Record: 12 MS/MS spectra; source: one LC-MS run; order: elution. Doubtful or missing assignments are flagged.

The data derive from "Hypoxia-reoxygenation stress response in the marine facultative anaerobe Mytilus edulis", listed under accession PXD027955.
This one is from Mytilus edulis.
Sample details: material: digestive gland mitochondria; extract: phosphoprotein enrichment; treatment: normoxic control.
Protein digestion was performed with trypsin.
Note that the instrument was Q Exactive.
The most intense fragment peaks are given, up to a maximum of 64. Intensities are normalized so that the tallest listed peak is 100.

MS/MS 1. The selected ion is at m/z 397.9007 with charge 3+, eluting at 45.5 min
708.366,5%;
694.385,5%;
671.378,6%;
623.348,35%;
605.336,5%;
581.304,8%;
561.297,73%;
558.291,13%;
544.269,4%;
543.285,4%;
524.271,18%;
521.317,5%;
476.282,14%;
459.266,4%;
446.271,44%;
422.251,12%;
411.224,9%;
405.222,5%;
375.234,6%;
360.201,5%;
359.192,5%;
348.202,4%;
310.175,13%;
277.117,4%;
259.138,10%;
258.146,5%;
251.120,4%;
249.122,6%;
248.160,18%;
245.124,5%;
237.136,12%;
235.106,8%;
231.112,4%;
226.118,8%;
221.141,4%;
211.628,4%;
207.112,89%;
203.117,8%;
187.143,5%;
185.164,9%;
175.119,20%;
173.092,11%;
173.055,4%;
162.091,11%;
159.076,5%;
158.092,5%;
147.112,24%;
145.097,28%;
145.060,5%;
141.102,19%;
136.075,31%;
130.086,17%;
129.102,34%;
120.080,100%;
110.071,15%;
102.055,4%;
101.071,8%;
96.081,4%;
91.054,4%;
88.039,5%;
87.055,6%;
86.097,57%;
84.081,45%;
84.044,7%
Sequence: K(cam)VHVIFTYK (low) or KVH(cam)VIFTYK (very low)
Too few site-determining ions to place the modification firmly.
Identified fragments for the leading candidate: 147.112 -> y1 +K | 310.175 -> y2 +Y | 411.224 -> y3 +T | 558.291 -> y4 +F | 671.378 -> y5 +I | 422.251 -> b3 +K(cam)VH | 211.628 -> b3^2 | 521.317 -> b4 +V | 129.102 -> y1-H2O | 130.086 -> y1-NH3 | 405.222 -> b3-NH3 | 203.117 -> b3-NH3^2 | 84.081 -> imm(K-NH3) | 86.097 -> imm(L/I) | 110.071 -> imm(H) | 120.080 -> imm(F) | 136.075 -> imm(Y)

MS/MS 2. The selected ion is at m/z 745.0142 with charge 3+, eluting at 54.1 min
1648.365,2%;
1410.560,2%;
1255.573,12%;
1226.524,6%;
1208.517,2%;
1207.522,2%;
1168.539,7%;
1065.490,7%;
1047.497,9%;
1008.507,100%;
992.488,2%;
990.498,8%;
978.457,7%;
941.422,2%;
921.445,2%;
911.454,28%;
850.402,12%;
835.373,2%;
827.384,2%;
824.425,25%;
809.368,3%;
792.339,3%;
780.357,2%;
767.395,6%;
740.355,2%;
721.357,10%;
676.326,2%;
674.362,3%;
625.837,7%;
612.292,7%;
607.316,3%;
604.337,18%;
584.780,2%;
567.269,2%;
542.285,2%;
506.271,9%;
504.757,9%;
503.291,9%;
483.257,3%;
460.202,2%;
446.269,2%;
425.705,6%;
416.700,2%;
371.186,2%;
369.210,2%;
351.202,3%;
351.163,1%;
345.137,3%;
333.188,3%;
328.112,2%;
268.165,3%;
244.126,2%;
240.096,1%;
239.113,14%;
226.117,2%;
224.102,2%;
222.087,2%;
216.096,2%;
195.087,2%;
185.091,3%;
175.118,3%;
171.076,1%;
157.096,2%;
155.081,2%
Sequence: THPGITNEQSC(cam)PSGYTGLASR (medium)
Identified fragments: 175.118 -> y1 +R | 333.188 -> y3 +AS | 446.269 -> y4 +L | 503.291 -> y5 +G | 604.337 -> y6 +T | 767.395 -> y7 +Y | 824.425 -> y8 +G | 911.454 -> y9 +S | 1008.507 -> y10 +P | 504.757 -> y10^2 | 1168.539 -> y11 +C(cam) | 584.780 -> y11^2 | 1255.573 -> y12 +S | 239.113 -> b2 +TH | 506.271 -> b5 +PGI | 607.316 -> b6 +T | 721.357 -> b7 +N | 850.402 -> b8 +E | 425.705 -> b8^2 | 978.457 -> b9 +Q | 1065.490 -> b10 +S | 990.498 -> y10-H2O | 416.700 -> b8-H2O^2 | 1047.497 -> b10-H2O | 1207.522 -> b11-H2O | 155.081 -> int(PG) | 157.096 -> int(PS-CO) | 185.091 -> int(PS) | 216.096 -> int(TN) | 268.165 -> int(PGI) | 345.137 -> int(TNE) | 369.210 -> int(PGIT) | 483.257 -> int(PGITN) | 612.292 -> int(PGITNE) | 1208.517 -> b11-H2O iso1

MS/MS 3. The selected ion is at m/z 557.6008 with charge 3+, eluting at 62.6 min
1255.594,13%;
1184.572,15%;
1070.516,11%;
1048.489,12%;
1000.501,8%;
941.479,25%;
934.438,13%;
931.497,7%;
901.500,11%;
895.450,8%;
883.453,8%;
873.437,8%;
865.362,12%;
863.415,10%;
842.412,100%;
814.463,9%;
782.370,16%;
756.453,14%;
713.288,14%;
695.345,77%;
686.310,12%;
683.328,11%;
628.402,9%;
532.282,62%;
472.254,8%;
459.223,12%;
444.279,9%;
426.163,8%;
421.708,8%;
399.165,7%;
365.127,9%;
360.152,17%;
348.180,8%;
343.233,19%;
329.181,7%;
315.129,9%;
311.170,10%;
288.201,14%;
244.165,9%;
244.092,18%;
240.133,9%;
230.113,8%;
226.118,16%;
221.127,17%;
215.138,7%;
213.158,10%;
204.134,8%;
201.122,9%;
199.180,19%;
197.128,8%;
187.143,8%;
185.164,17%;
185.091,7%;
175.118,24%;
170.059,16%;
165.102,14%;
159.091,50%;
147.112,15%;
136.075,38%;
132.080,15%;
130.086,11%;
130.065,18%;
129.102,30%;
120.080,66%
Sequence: WTQANEVFYGK(cam)DR (medium)
Identified fragments: 175.118 -> y1 +R | 532.282 -> y4 +GK(cam)D | 695.345 -> y5 +Y | 348.180 -> y5^2 | 842.412 -> y6 +F | 421.708 -> y6^2 | 941.479 -> y7 +V | 1070.516 -> y8 +E | 1184.572 -> y9 +N | 1255.594 -> y10 +A | 683.328 -> y11-H2O^2 | 399.165 -> b3-NH3 | 713.288 -> b6-NH3 | 230.113 -> int(TQ) | 244.092 -> int(NE) | 315.129 -> int(ANE) | 120.080 -> imm(F) | 136.075 -> imm(Y) | 159.091 -> imm(W)

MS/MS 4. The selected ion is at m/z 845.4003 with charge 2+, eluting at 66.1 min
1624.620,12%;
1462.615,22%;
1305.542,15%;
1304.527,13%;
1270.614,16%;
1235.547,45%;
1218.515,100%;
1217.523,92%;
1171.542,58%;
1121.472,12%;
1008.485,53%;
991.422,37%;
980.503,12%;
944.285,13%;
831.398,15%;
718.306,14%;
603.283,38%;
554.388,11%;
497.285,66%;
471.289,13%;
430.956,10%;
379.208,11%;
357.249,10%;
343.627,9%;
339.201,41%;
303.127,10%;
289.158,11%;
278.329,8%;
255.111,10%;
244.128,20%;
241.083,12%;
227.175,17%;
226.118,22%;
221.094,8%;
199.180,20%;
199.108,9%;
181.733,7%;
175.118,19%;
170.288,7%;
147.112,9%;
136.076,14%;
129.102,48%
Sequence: ILGTSPEC(cam)IDNAENR as its M+1 isotope (high)
Mods: carbamidomethylation on C8
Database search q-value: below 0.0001
From protein: Multifunctional protein CAD (MEDL_37908, A0A8S3SSH5)
Identified fragments: 175.118 -> y1 +R | 289.158 -> y2 +N | 603.283 -> y5 +NAE | 718.306 -> y6 +D | 831.398 -> y7 +I | 991.422 -> y8 +C(cam) | 1217.523 -> y10 +PE | 1462.615 -> y13 +GTS | 227.175 -> b2 +IL | 199.180 -> a2

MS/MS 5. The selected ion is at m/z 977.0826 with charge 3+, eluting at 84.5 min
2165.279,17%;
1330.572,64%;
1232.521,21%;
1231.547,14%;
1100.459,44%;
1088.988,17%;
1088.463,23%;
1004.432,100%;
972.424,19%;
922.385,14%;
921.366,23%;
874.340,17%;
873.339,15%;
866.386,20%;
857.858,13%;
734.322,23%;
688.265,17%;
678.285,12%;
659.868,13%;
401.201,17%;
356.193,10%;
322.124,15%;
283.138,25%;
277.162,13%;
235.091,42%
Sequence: HGYNTDANVQMVHYTFEPANSTESSE as its M+1 isotope (fairly high)
Mods: none
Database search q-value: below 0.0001
From protein: NDUFB8 (MEDL_59024, A0A8S3USR0)
Identified fragments: 235.091 -> y2 +SE | 322.124 -> y3 +S | 921.366 -> y9 | 688.265 -> b6 | 873.339 -> b8 +AN | 972.424 -> b9 +V | 1100.459 -> b10 +Q | 1330.572 -> b12 +MV | 734.322 -> b13^2 +H | 866.386 -> b15^2 +YT | 1004.432 -> b17^2 +FE | 1088.463 -> b19^2 +PA | 857.858 -> b15-NH3^2 | 283.138 -> int(PAN) | 874.340 -> b8 iso1

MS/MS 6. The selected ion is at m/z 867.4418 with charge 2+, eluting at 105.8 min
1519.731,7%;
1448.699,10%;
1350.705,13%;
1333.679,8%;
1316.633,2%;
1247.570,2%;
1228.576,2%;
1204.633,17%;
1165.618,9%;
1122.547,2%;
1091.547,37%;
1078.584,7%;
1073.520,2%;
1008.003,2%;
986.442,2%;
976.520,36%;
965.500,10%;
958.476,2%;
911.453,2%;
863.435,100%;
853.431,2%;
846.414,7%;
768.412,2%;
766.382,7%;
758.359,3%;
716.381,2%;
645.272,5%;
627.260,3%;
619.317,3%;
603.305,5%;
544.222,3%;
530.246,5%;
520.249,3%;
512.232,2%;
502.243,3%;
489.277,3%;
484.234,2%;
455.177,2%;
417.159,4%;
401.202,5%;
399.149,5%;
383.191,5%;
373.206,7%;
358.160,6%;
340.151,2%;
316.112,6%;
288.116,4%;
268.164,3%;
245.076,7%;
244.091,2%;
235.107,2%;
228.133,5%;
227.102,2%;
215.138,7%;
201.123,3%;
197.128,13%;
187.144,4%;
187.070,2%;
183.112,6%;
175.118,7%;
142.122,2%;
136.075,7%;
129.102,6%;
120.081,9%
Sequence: not identified

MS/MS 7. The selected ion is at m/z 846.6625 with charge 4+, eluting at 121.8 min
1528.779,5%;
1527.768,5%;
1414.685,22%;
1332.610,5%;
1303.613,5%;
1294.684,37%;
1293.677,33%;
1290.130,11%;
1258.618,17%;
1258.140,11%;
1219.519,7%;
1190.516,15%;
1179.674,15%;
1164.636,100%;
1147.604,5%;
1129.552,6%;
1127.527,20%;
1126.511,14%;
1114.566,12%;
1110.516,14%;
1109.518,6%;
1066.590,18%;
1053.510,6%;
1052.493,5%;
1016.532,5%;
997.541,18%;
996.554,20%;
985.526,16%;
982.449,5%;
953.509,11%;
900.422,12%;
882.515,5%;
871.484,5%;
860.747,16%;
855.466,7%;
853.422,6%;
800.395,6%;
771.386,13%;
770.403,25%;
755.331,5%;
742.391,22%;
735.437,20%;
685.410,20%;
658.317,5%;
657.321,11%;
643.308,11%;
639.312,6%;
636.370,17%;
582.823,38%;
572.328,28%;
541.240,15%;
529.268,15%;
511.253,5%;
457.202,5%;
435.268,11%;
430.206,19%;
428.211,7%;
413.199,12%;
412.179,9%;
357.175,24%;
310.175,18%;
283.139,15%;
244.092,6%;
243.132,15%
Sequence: LAGGYENVPTVDIHM(ox)NQIGNEENWLHFLR as its M+1 isotope (medium) or LAGGYEN(deam)VPTVDIHM(ox)NQIGNEENWLHFLR (very low)
Either deamidation, or the instrument picked a heavier isotope.
Identified fragments for the leading candidate: 435.268 -> y3 +FLR | 572.328 -> y4 +H | 685.410 -> y5 +L | 871.484 -> y6 +W | 985.526 -> y7 +N | 1114.566 -> y8 +E | 1414.685 -> y11 +GNE | 1527.768 -> y12 +I | 1290.130 -> y21^2 | 1126.511 -> b21-NH3^2 | 1190.516 -> b22-H2O^2 | 1528.779 -> y12 iso1

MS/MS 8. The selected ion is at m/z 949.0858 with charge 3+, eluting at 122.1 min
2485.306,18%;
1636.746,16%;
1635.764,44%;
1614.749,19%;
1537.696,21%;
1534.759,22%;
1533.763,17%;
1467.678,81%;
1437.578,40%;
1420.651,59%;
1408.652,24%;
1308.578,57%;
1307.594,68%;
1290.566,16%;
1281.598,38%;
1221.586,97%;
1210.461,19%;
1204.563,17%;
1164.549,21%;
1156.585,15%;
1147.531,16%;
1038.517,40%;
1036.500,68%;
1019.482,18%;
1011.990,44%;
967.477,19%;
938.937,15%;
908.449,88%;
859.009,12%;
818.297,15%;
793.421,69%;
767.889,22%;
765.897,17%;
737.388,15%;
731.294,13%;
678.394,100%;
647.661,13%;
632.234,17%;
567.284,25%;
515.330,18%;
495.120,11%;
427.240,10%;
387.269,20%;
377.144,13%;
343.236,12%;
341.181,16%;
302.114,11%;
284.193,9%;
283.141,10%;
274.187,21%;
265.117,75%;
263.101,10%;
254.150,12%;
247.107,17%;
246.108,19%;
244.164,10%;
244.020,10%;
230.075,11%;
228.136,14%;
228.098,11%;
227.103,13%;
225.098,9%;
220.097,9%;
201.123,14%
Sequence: EYWDYESHVVEWGQQDDYQIVR as its M+1 isotope (low)
Identified fragments: 274.187 -> y2 +VR | 387.269 -> y3 +I | 515.330 -> y4 +Q | 678.394 -> y5 +Y | 793.421 -> y6 +D | 908.449 -> y7 +D | 1036.500 -> y8 +Q | 1164.549 -> y9 +Q | 1221.586 -> y10 +G | 1635.764 -> y13 +VEW | 1308.578 -> b10 | 1437.578 -> b11 +E | 1019.482 -> y8-NH3 | 1147.531 -> y9-NH3 | 1204.563 -> y10-NH3 | 1290.566 -> b10-H2O | 265.117 -> a2 | 225.098 -> int(SH) | 302.114 -> int(WD)

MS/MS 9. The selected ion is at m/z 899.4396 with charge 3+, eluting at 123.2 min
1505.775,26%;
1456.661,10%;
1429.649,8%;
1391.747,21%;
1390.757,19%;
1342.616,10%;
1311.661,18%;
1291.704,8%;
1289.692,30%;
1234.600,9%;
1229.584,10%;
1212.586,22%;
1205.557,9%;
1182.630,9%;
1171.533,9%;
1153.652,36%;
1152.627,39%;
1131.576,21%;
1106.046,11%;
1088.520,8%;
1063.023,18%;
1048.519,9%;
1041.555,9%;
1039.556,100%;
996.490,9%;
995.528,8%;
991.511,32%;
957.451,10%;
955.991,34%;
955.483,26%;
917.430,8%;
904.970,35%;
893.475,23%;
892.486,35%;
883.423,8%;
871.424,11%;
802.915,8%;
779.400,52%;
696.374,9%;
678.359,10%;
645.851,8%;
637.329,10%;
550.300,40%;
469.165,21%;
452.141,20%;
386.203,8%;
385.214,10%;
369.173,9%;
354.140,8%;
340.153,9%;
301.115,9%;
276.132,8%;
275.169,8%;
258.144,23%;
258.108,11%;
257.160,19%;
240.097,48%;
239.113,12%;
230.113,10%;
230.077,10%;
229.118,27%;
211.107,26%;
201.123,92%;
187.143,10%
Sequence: EVEQNDATGFVDTHIFITQFQQK as its M+1 isotope (medium) or EVEQN(deam)DATGFVDTHIFITQFQQK (very low)
Either deamidation, or the instrument picked a heavier isotope.
From protein: DUOX (MEDL_49121, A0A8S3TS27)
Identified fragments for the leading candidate: 275.169 -> y2 +QK | 550.300 -> y4 +FQ | 678.359 -> y5 +Q | 779.400 -> y6 +T | 892.486 -> y7 +I | 1039.556 -> y8 +F | 1152.627 -> y9 +I | 1289.692 -> y10 +H | 1390.757 -> y11 +T | 1505.775 -> y12 +D | 802.915 -> y13^2 +V | 904.970 -> y15^2 +GF | 955.483 -> y16^2 +T | 1048.519 -> y18^2 +DA | 229.118 -> b2 +EV | 257.160 -> y2-H2O | 258.144 -> y2-NH3 | 386.203 -> y3-NH3 | 211.107 -> b2-H2O | 340.153 -> b3-H2O | 201.123 -> a2 | 230.077 -> int(ND) | 230.113 -> int(TQ) | 239.113 -> int(TH) | 240.097 -> int(EQ-H2O) | 258.108 -> int(EQ) | 276.132 -> int(QF) | 301.115 -> int(NDA) | 354.140 -> int(DTH) | 955.991 -> y16^2 iso1

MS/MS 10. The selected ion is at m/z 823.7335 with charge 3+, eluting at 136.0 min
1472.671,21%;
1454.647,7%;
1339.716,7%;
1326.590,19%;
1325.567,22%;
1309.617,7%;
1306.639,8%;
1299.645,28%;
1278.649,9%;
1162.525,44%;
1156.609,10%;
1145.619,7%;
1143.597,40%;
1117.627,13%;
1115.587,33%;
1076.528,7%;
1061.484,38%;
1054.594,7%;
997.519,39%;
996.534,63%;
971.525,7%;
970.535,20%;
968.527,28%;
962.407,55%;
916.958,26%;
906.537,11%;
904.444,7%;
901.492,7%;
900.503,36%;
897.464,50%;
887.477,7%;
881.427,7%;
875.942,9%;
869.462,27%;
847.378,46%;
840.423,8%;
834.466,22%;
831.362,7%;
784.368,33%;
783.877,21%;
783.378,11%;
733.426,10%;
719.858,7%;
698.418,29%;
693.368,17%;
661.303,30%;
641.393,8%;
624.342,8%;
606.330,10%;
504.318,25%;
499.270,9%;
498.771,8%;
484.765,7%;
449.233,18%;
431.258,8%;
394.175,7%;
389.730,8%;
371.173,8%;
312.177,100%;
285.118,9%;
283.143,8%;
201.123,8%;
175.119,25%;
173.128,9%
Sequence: EQRPLC(cam)LVFYTVDWSFDHR as its M+1 isotope (high)
Mods: carbamidomethylation on C6
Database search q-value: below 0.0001
From protein: Protein disulfide-isomerase (MEDL_18638, A0A8S3RB33)
Identified fragments: 175.119 -> y1 +R | 312.177 -> y2 +H | 661.303 -> y5 +SFD | 847.378 -> y6 +W | 962.407 -> y7 +D | 1061.484 -> y8 +V | 1162.525 -> y9 +T | 1325.567 -> y10 +Y | 1472.671 -> y11 +F | 624.342 -> b5 | 784.368 -> b6 +C(cam) | 897.464 -> b7 +L | 449.233 -> b7^2 | 996.534 -> b8 +V | 498.771 -> b8^2 | 1143.597 -> b9 +F | 1306.639 -> b10 +Y | 904.444 -> b14^2 | 1454.647 -> y11-H2O | 606.330 -> b5-H2O | 869.462 -> a7 | 968.527 -> a8 | 173.128 -> int(TV-CO) | 201.123 -> int(TV) | 371.173 -> int(PLC(cam)) | 499.270 -> b8^2 iso1

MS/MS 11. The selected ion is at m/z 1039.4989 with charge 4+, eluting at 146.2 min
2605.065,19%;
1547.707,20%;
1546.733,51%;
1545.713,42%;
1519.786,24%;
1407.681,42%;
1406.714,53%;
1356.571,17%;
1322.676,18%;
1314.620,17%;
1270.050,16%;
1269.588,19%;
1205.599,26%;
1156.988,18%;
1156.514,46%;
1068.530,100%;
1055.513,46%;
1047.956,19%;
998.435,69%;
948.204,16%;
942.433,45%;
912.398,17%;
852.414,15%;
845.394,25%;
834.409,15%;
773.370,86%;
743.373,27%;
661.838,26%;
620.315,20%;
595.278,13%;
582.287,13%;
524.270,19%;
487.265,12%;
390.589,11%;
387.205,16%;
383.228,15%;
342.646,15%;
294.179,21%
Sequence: LLC(cam)SPADANLLATYIVQSEVGDYDPQDHPQGYVTEFK as its M+1 isotope (fairly high)
Mods: carbamidomethylation on C3
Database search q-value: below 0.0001
From protein: FERM domain-containing protein 5,FERM domain-containing protein 3 (MEDL_68845, A0A8S3VIJ2)
Identified fragments: 294.179 -> y2 +FK | 524.270 -> y4 +TE | 1068.530 -> y9 | 1205.599 -> y10 +H | 1545.713 -> y13 +PQD | 773.370 -> y13^2 | 912.398 -> y15^2 +YD | 998.435 -> y17^2 +GD | 1047.956 -> y18^2 +V | 1269.588 -> y22^2 | 387.205 -> b3 +LLC(cam) | 942.433 -> b9 | 1055.513 -> b10 +L | 1322.676 -> b13-H2O | 582.287 -> int(PADANL)

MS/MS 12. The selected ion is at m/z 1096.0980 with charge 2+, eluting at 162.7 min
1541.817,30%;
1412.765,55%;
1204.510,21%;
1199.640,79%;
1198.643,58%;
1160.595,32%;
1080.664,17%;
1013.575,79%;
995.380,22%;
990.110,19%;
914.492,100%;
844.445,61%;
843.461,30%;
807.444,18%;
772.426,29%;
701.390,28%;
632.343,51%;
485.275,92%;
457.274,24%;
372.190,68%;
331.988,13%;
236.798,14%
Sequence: QLFLFETLNAVAAATGASPLR as its M+1 isotope (fairly high) or Q(deam)LFLFETLNAVAAATGASPLR (very low)
Either deamidation, or the instrument picked a heavier isotope.
Mods: none
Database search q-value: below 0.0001
From protein: Apple domain-containing protein (MEDL_58046, A0A8S3UQX7)
Identified fragments for the leading candidate: 701.390 -> y7 | 772.426 -> y8 +A | 843.461 -> y9 +A | 914.492 -> y10 +A | 1013.575 -> y11 +V | 1198.643 -> y13 +NA | 1412.765 -> y15 +TL | 1541.817 -> y16 +E | 372.190 -> b3-NH3 | 485.275 -> b4-NH3 | 632.343 -> b5-NH3 | 1160.595 -> b10-NH3 | 1199.640 -> y13 iso1